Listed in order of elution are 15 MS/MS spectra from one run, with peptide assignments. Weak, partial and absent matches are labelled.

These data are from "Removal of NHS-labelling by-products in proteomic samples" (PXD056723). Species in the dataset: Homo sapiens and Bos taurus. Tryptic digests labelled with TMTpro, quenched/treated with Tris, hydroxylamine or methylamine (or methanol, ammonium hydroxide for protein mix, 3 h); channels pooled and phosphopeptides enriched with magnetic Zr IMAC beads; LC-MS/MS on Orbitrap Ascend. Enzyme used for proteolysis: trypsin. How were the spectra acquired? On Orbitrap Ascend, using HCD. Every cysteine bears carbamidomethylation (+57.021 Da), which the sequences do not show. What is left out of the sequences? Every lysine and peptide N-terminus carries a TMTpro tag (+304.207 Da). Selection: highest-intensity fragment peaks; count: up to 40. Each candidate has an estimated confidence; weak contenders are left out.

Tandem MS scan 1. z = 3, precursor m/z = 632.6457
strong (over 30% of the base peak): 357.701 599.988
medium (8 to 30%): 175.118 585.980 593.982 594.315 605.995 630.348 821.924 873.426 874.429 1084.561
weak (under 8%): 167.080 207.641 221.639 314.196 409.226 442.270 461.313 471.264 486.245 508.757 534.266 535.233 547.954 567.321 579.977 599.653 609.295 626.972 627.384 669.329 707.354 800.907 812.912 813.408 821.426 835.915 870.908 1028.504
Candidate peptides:
* RPS(+79.97)PTSGDSRPAAGR 90%
Monoisotopic mass: 1894.9335 Da
Bond coverage: 5 of 14
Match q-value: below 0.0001
Source protein: RNA exonuclease 1 homolog (REXO1, Q8N1G1)
Assigned peaks:
175.12	y1
314.20	b3-H3PO4²⁺
357.70	y7²⁺
461.31	b1
471.26	y5
534.27	b7²⁺
599.99	prec-H3PO4³⁺
626.97	prec-NH3³⁺
627.38	b3-H3PO4
669.33	y14-H3PO4²⁺
707.35	b3-H2O
1084.56	b8-H3PO4

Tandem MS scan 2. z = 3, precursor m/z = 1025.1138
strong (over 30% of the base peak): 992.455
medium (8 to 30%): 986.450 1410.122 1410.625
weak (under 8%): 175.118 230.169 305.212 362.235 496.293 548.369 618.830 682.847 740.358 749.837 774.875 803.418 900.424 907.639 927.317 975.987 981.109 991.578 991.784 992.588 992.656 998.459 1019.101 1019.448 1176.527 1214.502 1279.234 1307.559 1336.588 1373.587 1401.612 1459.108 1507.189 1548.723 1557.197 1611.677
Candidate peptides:
* GPSQEEEDNHS(+79.97)DEEDRASEPK 90%
Monoisotopic mass: 3072.3443 Da
Bond coverage: 7 of 20
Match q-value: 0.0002
Source protein: Zinc finger CCCH domain-containing protein 18 (ZC3H18, Q86VM9)
Assigned peaks:
305.21	cleaved tag
362.24	b1
496.29	y6²⁺
548.37	y2
682.85	y9²⁺
740.36	y10²⁺
774.88	y11-H3PO4²⁺
803.42	b5
900.42	y13-H3PO4²⁺
991.58	y6
992.46	prec-H3PO4³⁺
1019.45	prec-NH3³⁺
1176.53	b8
1214.50	b19-H3PO4²⁺
1307.56	y20-H3PO4²⁺
1548.72	y11-H3PO4
1611.68	b12-H3PO4

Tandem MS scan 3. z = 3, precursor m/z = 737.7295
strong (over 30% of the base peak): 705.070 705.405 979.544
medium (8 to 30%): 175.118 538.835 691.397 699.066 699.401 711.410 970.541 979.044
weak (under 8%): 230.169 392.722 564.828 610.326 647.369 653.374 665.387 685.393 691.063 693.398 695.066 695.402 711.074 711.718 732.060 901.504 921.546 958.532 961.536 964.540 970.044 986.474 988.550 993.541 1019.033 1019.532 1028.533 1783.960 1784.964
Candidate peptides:
* KGPGQPSS(+79.97)PQRLDR 75%
* KGPGQPS(+79.97)SPQRLDR 10%
Source protein: CD2 antigen cytoplasmic tail-binding protein 2 (CD2BP2, O95400)
Assigned peaks (first sequence):
175.12	y1
392.72	y6²⁺
538.84	b5²⁺
610.33	int PQRLD
665.39	b8-H3PO4²⁺
705.07	prec-H3PO4³⁺
705.41	prec-H3PO4³⁺ 13C
732.06	prec-NH3³⁺
970.04	b13-H3PO4²⁺
970.54	b13-H3PO4²⁺ 13C
1019.03	b13²⁺
1019.53	b13²⁺ 13C

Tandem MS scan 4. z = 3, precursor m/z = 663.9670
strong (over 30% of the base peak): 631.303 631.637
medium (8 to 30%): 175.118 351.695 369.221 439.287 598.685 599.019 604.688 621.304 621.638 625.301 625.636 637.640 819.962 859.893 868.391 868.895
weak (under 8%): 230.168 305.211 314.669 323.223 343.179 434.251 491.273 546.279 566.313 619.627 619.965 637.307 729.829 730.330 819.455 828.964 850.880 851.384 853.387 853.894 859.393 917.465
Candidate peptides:
* EGHGS(+79.97)SSFDRELER 35%
* EGHGSS(+79.97)SFDRELER 35%
* EGHGSSS(+79.97)FDRELER 25%
Assigned peaks (first sequence):
175.12	y1
305.21	cleaved tag
314.67	b3²⁺
343.18	b4²⁺
351.70	y5²⁺
434.25	b1
491.27	b2
546.28	y4
631.30	prec-H3PO4³⁺
631.64	prec-H3PO4³⁺ 13C
729.83	y13-H3PO4²⁺
730.33	y13-H3PO4²⁺ 13C
859.39	b13-H3PO4²⁺

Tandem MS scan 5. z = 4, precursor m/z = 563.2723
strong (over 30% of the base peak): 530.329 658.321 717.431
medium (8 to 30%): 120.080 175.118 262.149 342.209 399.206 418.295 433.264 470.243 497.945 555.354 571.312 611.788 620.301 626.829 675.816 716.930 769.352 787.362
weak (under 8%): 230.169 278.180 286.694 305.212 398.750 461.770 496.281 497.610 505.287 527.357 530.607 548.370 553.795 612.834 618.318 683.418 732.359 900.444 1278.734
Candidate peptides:
* LHQLS(+79.97)GSDQLESTAHSR 65%
* LHQIS(+79.97)GSDQLESTAHSR 30%
Assigned peaks (first sequence):
175.12	y1
262.15	y2
278.18	b2²⁺
305.21	cleaved tag
342.21	b3²⁺
398.75	b4²⁺
399.21	y3
418.30	b1
433.26	b5-H3PO4²⁺
461.77	b6-H3PO4²⁺
470.24	y4
505.29	b7-H3PO4²⁺
527.36	a2
555.35	b2
611.79	b8²⁺
626.83	b9-H3PO4²⁺
658.32	y6
675.82	b9²⁺
732.36	b10²⁺
769.35	y7-H2O
787.36	y7
900.44	y8

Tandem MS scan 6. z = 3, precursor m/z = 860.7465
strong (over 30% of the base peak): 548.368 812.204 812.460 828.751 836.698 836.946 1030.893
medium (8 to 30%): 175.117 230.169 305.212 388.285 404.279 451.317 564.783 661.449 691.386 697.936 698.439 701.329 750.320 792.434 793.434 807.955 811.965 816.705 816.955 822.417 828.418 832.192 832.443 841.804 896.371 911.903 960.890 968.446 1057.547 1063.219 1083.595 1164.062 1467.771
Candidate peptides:
* VASETHSEGSEY(+79.97)EELPK 40%
* VASETHS(+79.97)EGSEYEELPK 40%
* VASETHSEGS(+79.97)EYEELPK 10%
Source protein: Protein PRRC2B (PRRC2B, Q5JSZ5)
Assigned peaks (first sequence):
305.21	cleaved tag
404.28	b1
451.32	y1
548.37	y2
661.45	y3
691.39	b4
792.43	b5

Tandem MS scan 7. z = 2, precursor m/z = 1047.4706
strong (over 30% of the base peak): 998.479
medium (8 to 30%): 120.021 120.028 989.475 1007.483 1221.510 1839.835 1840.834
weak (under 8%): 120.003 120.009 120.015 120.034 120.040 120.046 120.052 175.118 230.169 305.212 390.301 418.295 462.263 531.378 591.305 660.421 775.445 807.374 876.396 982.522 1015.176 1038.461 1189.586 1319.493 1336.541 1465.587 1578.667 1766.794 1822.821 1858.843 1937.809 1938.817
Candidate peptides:
* LLEDSEES(+79.97)SEETVSR 85%
* LLEDS(+79.97)EESSEETVSR 15%
Monoisotopic mass: 2092.9374 Da
Bond coverage: 8 of 14
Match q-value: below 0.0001
Source protein: Pre-mRNA-splicing factor ATP-dependent RNA helicase DHX16 (DHX16, O60231)
Assigned peaks (first sequence):
175.12	y1
305.21	cleaved tag
390.30	a1
418.30	b1
462.26	y4
531.38	b2
591.31	y5
660.42	b3
775.45	b4
807.37	y7
876.40	y8-H3PO4
998.48	prec-H3PO4²⁺
1038.46	prec-H2O²⁺
1189.59	b8-H3PO4
1221.51	y11-H3PO4
1319.49	y11
1336.54	y12-H3PO4
1465.59	y13-H3PO4
1578.67	y14-H3PO4

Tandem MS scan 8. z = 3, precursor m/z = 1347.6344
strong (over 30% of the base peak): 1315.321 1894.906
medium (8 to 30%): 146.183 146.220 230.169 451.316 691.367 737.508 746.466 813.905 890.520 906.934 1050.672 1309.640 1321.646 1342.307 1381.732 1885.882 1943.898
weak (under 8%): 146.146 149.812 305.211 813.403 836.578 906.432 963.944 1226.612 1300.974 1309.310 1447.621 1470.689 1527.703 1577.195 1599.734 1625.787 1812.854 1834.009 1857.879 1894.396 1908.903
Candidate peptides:
* KVVDYS(+79.97)QFQESDDADEDYGRDSGPPTK 40%
* KVVDY(+79.97)SQFQESDDADEDYGRDSGPPTK 30%
* KVVDYSQFQES(+79.97)DDADEDYGRDSGPPTK 20%
Source protein: Nuclear ubiquitous casein and cyclin-dependent kinase substrate 1 (NUCKS1, Q9H1E3)
Assigned peaks (first sequence):
305.21	cleaved tag
451.32	y1
691.37	y10²⁺
737.51	b1
746.47	y4
813.40	y12²⁺
813.91	y12²⁺ 13C
836.58	b2
890.52	y6
906.43	y14²⁺
906.93	y14²⁺ 13C
963.94	y15²⁺
1050.67	b4
1381.73	y10
1625.79	y12

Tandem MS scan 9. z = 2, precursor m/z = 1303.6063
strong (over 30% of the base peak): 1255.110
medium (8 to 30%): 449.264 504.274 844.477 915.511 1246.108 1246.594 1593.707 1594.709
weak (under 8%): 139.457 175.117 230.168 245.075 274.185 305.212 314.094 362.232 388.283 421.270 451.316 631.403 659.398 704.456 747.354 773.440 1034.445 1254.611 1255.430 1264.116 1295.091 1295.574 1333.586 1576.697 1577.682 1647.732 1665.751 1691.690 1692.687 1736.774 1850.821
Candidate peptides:
* GSPLNAAPYGIES(+79.97)MSQDTEVR 55%
* GSPLNAAPYGIESMS(+79.97)QDTEVR 45%
Source protein: Tyrosine-protein phosphatase non-receptor type 1 (PTPN1, P18031)
Assigned peaks (first sequence):
175.12	y1
274.19	y2
305.21	cleaved tag
362.23	b1
421.27	a2
449.26	b2
504.27	y4
631.40	a4
659.40	b4
747.35	y6
773.44	b5
844.48	b6
915.51	b7
1034.45	y9-H3PO4
1254.61	prec-H3PO4²⁺
1295.09	prec-NH3²⁺
1333.59	y12-H3PO4
1593.71	y14-H3PO4
1594.71	y14-H3PO4 13C
1691.69	y14
1692.69	y14 13C

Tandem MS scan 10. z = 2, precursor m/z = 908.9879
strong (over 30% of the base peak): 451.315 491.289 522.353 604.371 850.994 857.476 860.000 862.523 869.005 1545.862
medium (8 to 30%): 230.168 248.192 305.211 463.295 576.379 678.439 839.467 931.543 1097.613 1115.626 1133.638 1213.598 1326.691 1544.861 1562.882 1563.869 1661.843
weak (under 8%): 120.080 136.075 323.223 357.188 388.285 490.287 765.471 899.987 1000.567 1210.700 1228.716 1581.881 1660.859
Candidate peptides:
* WLPSS(+79.97)PSGVAK 95%
Monoisotopic mass: 1815.9781 Da
Bond coverage: 7 of 10
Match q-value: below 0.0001
Source protein: MAX gene-associated protein (MGA, Q8IWI9)
Assigned peaks:
305.21	cleaved tag
451.32	y1
463.30	a1
491.29	b1
522.35	y2
576.38	a2
604.37	b2
678.44	y4
765.47	y5
857.48	b5-H3PO4
860.00	prec-H3PO4²⁺
862.52	y6
899.99	prec-H2O²⁺
931.54	y7-H3PO4
1115.63	y9-H3PO4
1213.60	y9
1228.72	y10-H3PO4
1326.69	y10

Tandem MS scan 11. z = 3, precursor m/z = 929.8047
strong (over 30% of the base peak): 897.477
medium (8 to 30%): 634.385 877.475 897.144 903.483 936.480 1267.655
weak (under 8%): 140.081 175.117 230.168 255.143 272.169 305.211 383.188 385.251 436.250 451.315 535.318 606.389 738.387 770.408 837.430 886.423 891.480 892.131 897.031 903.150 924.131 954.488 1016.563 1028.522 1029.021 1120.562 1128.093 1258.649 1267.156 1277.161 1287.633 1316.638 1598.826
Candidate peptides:
* MVVPGLDGAQIPRDPS(+79.97)QQELPR 90%
Monoisotopic mass: 2786.4111 Da
Bond coverage: 9 of 21
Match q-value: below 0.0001
Source protein: Fatty acid synthase (FASN, P49327)
Assigned peaks:
175.12	y1
255.14	y2-NH3
272.17	y2
305.21	cleaved tag
383.19	int PGLD
385.25	y3
436.25	b1
535.32	b2
606.39	a3
634.39	b3
770.41	y6
837.43	y15-H3PO4²⁺
877.48	b14²⁺
886.42	y15²⁺
897.14	prec-H3PO4³⁺
924.13	prec-NH3³⁺
936.48	y8-H3PO4
1016.56	b7
1028.52	y19-H3PO4²⁺
1029.02	y19-H3PO4²⁺ 13C

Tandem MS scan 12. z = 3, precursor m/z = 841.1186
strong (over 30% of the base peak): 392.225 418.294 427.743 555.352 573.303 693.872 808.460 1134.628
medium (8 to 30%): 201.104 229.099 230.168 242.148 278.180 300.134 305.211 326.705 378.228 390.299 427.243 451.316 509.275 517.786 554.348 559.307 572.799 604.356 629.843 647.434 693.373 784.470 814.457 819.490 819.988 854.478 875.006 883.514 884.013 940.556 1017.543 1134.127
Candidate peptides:
* LADFGVAGQLTDT(+79.97)QIKR 60%
* LADFGVAGQLT(+79.97)DTQIKR 30%
Assigned peaks (first sequence):
390.30	a1
418.29	b1
572.80	y6²⁺
604.36	b3
808.46	b5

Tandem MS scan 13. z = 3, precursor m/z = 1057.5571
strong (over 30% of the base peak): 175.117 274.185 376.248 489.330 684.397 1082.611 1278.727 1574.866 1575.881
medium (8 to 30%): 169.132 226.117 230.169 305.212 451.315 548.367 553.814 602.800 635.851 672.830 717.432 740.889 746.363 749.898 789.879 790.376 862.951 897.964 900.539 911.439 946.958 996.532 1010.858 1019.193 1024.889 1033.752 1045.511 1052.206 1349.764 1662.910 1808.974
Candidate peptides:
* AIPTVNHS(+79.97)GTFSPQAPVPTTVPVVDVR 85%
Monoisotopic mass: 3169.6498 Da
Bond coverage: 12 of 26
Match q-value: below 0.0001
Source protein: Serine/threonine-protein kinase N2 (PKN2, Q16513)
Assigned peaks:
175.12	y1
226.12	int PQ
274.19	y2
305.21	cleaved tag
376.25	b1
489.33	b2
553.81	b8-H3PO4²⁺
602.80	b8²⁺
672.83	b10-H2O²⁺
684.40	y6
746.36	b11-H2O²⁺
749.90	b12-H3PO4²⁺
789.88	b12-H2O²⁺
790.38	b12-NH3²⁺
897.96	b15-H3PO4²⁺
900.54	b6
911.44	b14²⁺
946.96	b15²⁺
1024.89	prec-H3PO4³⁺
1082.61	y10
1278.73	y12
1349.76	y13
1574.87	y15
1575.88	y15 13C
1808.97	y17

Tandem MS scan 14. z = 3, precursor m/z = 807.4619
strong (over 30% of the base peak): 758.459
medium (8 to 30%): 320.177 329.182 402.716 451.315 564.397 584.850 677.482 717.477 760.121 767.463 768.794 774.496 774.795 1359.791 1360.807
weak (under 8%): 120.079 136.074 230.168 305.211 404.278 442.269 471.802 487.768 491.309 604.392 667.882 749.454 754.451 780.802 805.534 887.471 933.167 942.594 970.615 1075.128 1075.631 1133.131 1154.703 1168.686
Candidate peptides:
* VSLLGPVTT(+79.97)PEHQLLK 85%
* VSLLGPVT(+79.97)TPEHQLLK 15%
Monoisotopic mass: 2419.3737 Da
Bond coverage: 12 of 15
Assigned peaks (first sequence):
305.21	cleaved tag
404.28	b1
451.32	y1
471.80	y5²⁺
491.31	b2
564.40	y2
584.85	y7²⁺
604.39	b3
677.48	y3
717.48	b4
774.50	b5
774.80	prec-H3PO4³⁺
805.53	y4
942.59	y5
970.62	b7
1154.70	b9-H3PO4
1168.69	y7

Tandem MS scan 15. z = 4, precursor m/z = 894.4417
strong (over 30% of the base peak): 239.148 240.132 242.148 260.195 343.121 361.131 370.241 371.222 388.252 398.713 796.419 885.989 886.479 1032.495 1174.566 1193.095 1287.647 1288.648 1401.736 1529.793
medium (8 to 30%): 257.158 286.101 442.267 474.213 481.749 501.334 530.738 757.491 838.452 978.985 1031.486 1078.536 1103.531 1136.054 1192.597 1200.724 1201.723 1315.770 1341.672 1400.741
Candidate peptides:
* HAVS(+79.97)DPSILDSLDLNEDEREVLINNINR 90%
Monoisotopic mass: 3573.7637 Da
Bond coverage: 6 of 27
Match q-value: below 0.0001
Assigned peaks:
257.16	b2²⁺
398.71	b5-H3PO4²⁺
442.27	b1
530.74	b7-H2O²⁺
796.42	b5-H3PO4
1078.54	y18²⁺
1103.53	b17²⁺
1136.05	y19²⁺
1192.60	y20²⁺
1193.10	y20²⁺ 13C